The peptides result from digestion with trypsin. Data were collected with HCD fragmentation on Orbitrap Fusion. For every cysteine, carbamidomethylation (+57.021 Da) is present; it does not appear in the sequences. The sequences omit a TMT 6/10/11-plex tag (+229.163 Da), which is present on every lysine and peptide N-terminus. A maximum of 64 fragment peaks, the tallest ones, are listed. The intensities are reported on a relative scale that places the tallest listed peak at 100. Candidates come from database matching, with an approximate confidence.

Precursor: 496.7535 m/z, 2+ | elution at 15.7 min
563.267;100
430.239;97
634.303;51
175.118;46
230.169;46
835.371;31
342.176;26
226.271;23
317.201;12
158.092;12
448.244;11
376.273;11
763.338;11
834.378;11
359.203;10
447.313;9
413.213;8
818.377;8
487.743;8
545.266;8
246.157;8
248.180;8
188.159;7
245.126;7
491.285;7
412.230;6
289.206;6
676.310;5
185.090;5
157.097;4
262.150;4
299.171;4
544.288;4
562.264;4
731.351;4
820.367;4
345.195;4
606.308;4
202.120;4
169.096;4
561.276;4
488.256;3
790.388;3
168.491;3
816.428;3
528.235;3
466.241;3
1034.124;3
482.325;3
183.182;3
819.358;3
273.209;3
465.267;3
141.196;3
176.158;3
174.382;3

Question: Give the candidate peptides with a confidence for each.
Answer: SMDAPSR
Match confidence: 99%

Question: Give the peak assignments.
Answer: 563.267 is b3, 430.239 is y4, 634.303 is b4, 175.118 is y1, 230.169 is tag ion, 342.176 is y3-NH3, 317.201 is b1, 158.092 is y1-NH3, 448.244 is b2, 359.203 is y3, 413.213 is y4-NH3, 545.266 is y5, 245.126 is y2-NH3, 412.230 is y4-H2O, 289.206 is a1, 676.310 is y6, 185.090 is int(PS), 157.097 is int(PS-CO), 262.150 is y2, 731.351 is b5, 606.308 is a4, 169.096 is int(AP), 528.235 is y5-NH3

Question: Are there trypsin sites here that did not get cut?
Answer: No missed cleavages.

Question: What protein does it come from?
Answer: U2 snRNP-associated SURP motif-containing protein (U2SURP, O15042), residues 244 to 250.

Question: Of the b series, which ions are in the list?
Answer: b1, b2, b3, b4 and b5.

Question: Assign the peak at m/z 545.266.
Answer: Ion: y5. m/z: 545.266. Corresponds to the last 5 residues (DAPSR), charge 1+.